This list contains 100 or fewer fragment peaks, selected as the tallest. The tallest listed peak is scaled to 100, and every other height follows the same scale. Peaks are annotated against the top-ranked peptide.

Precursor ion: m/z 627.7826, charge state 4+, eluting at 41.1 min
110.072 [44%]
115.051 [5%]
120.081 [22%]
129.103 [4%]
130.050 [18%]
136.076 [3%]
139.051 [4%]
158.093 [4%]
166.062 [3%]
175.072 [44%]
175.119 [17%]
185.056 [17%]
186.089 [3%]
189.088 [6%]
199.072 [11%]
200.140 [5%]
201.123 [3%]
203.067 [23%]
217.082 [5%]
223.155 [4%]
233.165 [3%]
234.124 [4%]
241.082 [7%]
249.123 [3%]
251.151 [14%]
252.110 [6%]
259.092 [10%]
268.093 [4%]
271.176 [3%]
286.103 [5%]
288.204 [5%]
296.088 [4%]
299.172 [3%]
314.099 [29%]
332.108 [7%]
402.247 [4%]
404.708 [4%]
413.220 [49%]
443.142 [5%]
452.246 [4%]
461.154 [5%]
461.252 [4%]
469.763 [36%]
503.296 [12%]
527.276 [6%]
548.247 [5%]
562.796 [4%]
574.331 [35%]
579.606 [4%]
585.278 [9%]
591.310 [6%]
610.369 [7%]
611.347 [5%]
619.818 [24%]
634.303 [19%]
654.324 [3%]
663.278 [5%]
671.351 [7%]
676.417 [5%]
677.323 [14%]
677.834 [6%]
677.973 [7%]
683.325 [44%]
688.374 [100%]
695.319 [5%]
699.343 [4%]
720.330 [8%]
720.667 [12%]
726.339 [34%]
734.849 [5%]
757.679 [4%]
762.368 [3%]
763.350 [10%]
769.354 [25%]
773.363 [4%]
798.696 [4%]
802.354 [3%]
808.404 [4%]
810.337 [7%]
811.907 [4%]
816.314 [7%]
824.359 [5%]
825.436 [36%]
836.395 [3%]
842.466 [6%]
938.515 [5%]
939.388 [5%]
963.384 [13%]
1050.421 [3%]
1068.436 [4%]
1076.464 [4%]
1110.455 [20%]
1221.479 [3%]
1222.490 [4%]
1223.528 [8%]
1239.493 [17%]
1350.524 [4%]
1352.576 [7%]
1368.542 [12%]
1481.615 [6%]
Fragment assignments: y6 (688.374), y7 2+ (413.220), y18 3+ (683.325), a2 (175.072), imm H (110.072), y8 2+ (469.763), y7 (825.436), y5 (574.331), y19 3+ (726.339), b3-H2O (314.099), y20 3+ (769.354), y12 2+ (619.818), b2 (203.067), imm F (120.081), y17 3+ (634.303), b2-H2O (185.056), y1 (175.119), y13 2+ (677.323), int. LH (251.151), y4 (503.296), int. SE-H2O (199.072), int. EE (259.092), y16 3+ (585.278), y6-NH3 (671.351), b3 (332.108), int. EE-H2O (241.082), int. HN (252.110), y11 2+ (591.310), y9 2+ (527.276), int. SE-CO (189.088), b4 (461.154), b4-H2O (443.142), int. SE (217.082), int. GG (115.051), int. FRED (548.247), y14 2+ (734.849), y8 (938.515), y2 (288.204), y10 2+ (562.796), y7-NH3 2+ (404.708), y3 (402.247), y8-NH3 2+ (461.252), y7-NH3 (808.404), y1-NH3 (158.093), int. LH-CO (223.155), int. NA (186.089), y2-NH3 (271.176)
Match: DSEEFFREDDGGADLHNATNLR
How sure: 99%
Modified residues: none
Chemical formula: C104H154N32O41
Calculated monoisotopic mass: 2507.0949 Da
Backbone bonds with an ion: 19 of 21
Protein's organism: Homo sapiens

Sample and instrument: The sample was obtained from Homo sapiens. The peptide ions were fragmented by HCD.